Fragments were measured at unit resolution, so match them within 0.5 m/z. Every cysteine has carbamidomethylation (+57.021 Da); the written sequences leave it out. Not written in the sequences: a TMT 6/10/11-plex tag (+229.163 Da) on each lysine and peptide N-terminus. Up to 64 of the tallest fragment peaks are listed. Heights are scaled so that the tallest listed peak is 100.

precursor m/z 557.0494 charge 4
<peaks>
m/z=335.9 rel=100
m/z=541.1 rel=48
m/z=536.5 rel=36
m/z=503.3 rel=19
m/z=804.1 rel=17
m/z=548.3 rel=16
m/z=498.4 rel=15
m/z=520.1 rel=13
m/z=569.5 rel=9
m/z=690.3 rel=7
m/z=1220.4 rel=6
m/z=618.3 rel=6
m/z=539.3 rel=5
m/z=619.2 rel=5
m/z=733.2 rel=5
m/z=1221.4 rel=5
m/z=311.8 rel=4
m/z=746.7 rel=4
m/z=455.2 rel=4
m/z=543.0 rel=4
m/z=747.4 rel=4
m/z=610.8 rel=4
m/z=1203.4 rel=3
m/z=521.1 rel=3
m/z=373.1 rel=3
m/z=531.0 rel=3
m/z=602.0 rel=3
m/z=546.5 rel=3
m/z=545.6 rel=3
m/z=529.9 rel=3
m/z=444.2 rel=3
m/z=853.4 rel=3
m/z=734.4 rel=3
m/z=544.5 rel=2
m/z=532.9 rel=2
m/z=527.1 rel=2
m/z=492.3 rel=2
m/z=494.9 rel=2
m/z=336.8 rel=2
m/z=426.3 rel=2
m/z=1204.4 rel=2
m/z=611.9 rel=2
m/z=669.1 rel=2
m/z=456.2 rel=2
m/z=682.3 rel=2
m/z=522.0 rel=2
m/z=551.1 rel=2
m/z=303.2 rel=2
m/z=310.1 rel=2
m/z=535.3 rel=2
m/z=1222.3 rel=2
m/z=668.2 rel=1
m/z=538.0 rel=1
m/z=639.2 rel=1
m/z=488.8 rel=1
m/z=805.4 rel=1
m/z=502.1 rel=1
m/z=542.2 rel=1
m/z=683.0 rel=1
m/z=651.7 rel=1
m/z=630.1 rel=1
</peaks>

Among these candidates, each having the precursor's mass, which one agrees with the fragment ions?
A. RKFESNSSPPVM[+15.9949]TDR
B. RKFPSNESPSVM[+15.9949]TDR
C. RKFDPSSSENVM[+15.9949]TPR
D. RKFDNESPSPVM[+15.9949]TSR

Result: C, RKFDPSSSENVM[+15.9949]TPR.

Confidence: 99%
Annotated peaks: 335.9 (b4^3+) | 536.5 (b10^3+) | 503.3 (b4^2+) | 804.1 (b10^2+) | 498.4 (b9^3+) | 520.1 (y4) | 569.5 (b11^3+) | 1220.4 (y11) | 733.2 (y6) | 1221.4 (y11 M+1) | 747.4 (b9^2+) | 610.8 (y11^2+) | 521.1 (y4 M+1) | 373.1 (y3) | 853.4 (b11^2+) | 734.4 (y6 M+1)